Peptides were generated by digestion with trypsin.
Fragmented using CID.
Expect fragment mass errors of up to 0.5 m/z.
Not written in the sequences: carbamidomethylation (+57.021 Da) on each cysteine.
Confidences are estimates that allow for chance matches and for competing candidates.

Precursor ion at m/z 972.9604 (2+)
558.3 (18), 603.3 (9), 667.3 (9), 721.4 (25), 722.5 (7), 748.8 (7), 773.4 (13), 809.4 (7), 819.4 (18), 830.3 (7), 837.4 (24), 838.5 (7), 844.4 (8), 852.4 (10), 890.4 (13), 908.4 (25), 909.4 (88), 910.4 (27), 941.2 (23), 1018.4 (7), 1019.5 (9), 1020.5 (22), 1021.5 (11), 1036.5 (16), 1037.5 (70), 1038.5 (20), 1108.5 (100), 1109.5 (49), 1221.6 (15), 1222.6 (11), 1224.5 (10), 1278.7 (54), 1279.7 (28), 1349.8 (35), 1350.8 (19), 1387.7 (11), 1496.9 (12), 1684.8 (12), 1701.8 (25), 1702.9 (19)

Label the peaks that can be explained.
558.3	y5
667.3	b6
721.4	y6
722.5	y6 M+1
748.8	y14++
809.4	a8
819.4	b8-H2O
830.3	y15++
837.4	b8
838.5	b8 M+1
852.4	y7
890.4	b9-H2O
908.4	b9
909.4	y8
910.4	y8 M+1
1018.4	b10-H2O
1019.5	b10-NH3 or y9-H2O
1020.5	y9-NH3
1021.5	y9-NH3 M+1
1036.5	b10
1037.5	y9
1038.5	y9 M+1
1108.5	y10
1109.5	y10 M+1
1221.6	y11
1222.6	y11 M+1
1224.5	b12
1278.7	y12
1279.7	y12 M+1
1349.8	y13
1350.8	y13 M+1
1387.7	b13
1496.9	y14
1684.8	b16-NH3
1701.8	b16
1702.9	b16 M+1

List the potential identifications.
GDLYM[Oxidation]AGLAQGMYSNLPK (0.99)

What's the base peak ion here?
m/z: 1108.5 | Ion: y10 | Description: the last 10 residues (AQGMYSNLPK), charge 1+

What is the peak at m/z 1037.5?
Peak m/z 1037.5 -> y9: the last 9 residues (QGMYSNLPK), charge 1+.

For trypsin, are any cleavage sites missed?
No site was missed.